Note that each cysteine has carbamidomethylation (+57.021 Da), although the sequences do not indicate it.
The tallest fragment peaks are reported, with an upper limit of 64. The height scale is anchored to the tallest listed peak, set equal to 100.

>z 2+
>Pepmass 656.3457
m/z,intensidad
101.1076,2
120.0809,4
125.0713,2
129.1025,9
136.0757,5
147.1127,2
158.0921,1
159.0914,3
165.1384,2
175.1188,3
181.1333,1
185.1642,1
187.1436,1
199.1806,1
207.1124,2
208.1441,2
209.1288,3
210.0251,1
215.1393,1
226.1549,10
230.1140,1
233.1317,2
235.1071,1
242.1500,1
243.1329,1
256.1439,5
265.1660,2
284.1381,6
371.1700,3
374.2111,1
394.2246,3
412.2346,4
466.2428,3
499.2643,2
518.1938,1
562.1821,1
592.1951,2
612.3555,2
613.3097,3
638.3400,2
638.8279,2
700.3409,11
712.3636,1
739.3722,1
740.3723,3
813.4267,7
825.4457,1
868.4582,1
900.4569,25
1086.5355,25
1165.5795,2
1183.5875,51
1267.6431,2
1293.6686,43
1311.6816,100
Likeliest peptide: KPWSLSFSFGR
Conf.: 0.99
Modifications: none | Elemental formula: C63H90N16O15 | Monoisotopic mass: 1310.6772 Da | Precursor mass error: -0.2 ppm | Intensity explained: 75% | Bond coverage: 8 of 10 | Precursor neutral mass: 1310.677 Da | Stretches of unproven order: S8-G10
Fragment matches: 101.1076 -> a1, 120.0809 -> immonium F, 158.0921 -> y1-NH3, 159.0914 -> immonium W, 175.1188 -> y1, 207.1124 -> internal-SF-CO, 208.1441 -> b2-H2O, 209.1288 -> b2-NH3, 226.1549 -> b2, 235.1071 -> internal-SF, 256.1439 -> internal-PW-CO, 284.1381 -> internal-PW, 371.1700 -> internal-PWS, 394.2246 -> b3-H2O, 412.2346 -> b3, 466.2428 -> y4, 499.2643 -> b4, 612.3555 -> b5, 613.3097 -> y5, 700.3409 -> y6, 813.4267 -> y7, 900.4569 -> y8, 1086.5355 -> y9, 1165.5795 -> y10-H2O, 1183.5875 -> y10, 1311.6816 -> parent

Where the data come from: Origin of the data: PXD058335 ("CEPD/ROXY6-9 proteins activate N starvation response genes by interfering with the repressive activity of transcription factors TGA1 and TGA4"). Sampled organism(s): Arabidopsis thaliana. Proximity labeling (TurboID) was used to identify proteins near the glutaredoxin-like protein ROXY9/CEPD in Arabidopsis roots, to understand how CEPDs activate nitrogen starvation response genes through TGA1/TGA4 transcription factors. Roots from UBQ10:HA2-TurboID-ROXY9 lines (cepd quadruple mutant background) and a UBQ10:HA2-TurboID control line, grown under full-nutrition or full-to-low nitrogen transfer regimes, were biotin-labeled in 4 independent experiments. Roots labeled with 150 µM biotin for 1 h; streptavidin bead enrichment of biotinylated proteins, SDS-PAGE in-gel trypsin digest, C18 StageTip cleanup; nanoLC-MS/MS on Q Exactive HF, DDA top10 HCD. Sample conditions: strain: Col-0; material: root; treatment: biotin 150 µM, 1 h; extract: streptavidin pull-down of biotinylated proteins. The enzyme used for digestion was trypsin. These spectra were measured on Q Exactive HF. Processing: isotope clusters collapsed and converted to charge 1; other peaks left as measured.